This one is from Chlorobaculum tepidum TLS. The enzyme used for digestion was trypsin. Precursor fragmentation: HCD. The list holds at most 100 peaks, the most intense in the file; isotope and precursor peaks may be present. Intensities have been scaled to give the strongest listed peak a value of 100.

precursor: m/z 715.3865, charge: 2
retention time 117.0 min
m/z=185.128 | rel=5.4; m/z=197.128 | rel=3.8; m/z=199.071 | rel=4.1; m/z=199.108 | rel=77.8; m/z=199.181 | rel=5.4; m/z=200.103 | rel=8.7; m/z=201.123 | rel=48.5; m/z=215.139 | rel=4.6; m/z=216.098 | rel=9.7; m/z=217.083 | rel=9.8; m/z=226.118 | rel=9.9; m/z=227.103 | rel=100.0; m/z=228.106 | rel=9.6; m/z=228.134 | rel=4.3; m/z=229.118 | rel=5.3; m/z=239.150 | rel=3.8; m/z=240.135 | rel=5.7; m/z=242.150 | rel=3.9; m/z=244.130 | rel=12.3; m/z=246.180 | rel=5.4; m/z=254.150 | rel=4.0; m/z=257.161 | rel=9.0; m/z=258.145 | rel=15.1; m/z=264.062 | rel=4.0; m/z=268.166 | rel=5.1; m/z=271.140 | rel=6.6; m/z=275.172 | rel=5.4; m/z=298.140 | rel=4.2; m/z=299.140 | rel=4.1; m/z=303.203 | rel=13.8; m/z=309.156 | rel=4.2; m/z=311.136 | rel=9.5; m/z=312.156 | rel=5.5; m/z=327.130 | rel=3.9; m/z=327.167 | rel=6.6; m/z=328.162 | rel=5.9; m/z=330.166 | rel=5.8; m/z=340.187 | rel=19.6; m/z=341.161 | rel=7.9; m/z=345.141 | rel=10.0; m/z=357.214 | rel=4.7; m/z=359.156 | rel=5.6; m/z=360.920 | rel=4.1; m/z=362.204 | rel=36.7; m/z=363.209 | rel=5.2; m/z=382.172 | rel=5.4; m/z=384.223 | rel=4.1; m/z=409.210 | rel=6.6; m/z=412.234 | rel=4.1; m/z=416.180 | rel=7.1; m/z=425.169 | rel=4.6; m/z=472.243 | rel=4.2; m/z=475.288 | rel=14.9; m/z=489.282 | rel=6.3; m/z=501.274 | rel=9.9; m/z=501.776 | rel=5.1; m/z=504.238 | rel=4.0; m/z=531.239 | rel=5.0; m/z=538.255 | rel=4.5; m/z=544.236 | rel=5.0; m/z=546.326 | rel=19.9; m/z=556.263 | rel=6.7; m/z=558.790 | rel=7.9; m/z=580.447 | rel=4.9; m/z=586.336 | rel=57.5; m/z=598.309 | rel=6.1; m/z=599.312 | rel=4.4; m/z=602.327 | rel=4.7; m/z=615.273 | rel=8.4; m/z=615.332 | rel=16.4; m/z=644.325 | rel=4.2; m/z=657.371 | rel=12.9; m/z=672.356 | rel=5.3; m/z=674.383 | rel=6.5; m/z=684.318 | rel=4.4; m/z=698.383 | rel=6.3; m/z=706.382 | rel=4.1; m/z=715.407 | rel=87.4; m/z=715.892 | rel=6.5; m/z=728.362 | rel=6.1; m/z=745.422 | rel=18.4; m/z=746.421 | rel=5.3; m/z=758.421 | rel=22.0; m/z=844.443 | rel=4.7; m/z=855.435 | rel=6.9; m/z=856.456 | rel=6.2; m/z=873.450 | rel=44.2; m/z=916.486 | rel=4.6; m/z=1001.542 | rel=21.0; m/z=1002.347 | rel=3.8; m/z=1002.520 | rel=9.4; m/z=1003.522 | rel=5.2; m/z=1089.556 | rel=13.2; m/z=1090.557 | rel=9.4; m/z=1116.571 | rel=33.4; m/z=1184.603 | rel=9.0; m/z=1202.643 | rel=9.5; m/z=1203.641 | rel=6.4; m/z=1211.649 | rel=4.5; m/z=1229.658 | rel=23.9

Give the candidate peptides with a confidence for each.
SILDKDTAPWGVK, 99%

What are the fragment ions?
246.180 [y2 +VK] | 303.203 [y3 +G] | 489.282 [y4 +W] | 586.336 [y5 +P] | 657.371 [y6 +A] | 758.421 [y7 +T] | 873.450 [y8 +D] | 1001.542 [y9 +K] | 501.274 [y9 2+] | 1116.571 [y10 +D] | 558.790 [y10 2+] | 1229.658 [y11 +L] | 615.332 [y11 2+] | 201.123 [b2 +SI] | 672.356 [b6] | 844.443 [b8 +TA] | 1184.603 [b11 +PWG] | 855.435 [y8-H2O] | 1211.649 [y11-H2O] | 706.382 [prec-H2O 2+] | 341.161 [internal PWG] | 357.214 [internal LDK] | 359.156 [internal DKD] | 472.243 [internal LDKD] | 501.776 [y9 2+ isotope]

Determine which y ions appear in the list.
y2, y3, y4, y5, y6, y7, y8, y9, y10 and y11.